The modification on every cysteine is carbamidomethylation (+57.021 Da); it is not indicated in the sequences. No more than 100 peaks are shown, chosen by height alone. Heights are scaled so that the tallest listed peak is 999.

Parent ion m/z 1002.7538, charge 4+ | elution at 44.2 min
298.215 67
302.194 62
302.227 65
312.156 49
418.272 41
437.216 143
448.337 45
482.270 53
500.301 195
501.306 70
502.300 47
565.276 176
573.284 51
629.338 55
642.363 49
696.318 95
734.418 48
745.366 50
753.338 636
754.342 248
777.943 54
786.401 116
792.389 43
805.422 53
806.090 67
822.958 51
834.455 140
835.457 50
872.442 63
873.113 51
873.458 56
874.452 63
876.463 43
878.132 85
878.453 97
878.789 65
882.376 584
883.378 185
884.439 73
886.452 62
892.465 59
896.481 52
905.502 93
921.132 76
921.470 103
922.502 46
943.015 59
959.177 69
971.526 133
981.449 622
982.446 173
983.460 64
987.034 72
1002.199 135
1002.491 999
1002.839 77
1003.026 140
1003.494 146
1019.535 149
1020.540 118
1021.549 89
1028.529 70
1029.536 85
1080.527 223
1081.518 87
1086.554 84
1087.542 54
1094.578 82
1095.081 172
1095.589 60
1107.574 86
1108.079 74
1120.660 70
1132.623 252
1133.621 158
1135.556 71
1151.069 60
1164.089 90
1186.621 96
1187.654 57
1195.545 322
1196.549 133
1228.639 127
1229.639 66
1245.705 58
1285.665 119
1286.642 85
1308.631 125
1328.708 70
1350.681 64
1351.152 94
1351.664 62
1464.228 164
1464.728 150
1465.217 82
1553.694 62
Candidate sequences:
* LIAEAMDKVGKEGVITVEDGTGLEDELDVVEGMQFDR [90%]
PTMs: none
Calculated monoisotopic mass: 4006.9391 Da
Matched intensity: 42%
Precursor neutral mass: 4006.986 Da
Residues whose order the peaks leave open: L1-A3, E4-M6, D7-K8, K11-E12, G13-I15, T16-G22, L23-E24, D25-E26, F35-R37
Explained peaks: b3 = 298.22 | y3 = 437.22 | y4 = 565.28 | b6 = 629.34 | y5 = 696.32 | y6 = 753.34 | y6 iso1 = 754.34 | b15^2 = 777.94 | b8 = 872.44 | y7 = 882.38 | y7 iso1 = 883.38 | b9 = 971.53 | y8 = 981.45 | y8 iso1 = 982.45 | b20-18^2 = 1019.54 | b10 = 1028.53 | b10 iso1 = 1029.54 | y9 = 1080.53 | b22^2 = 1107.57 | b22^2 iso1 = 1108.08 | y10 = 1195.55 | y10 iso1 = 1196.55 | b24^2 = 1228.64 | b12 = 1285.67 | y11 = 1308.63 | b26^2 = 1350.68

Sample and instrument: For digestion, trypsin was used. Measured on Q Exactive HF (HCD).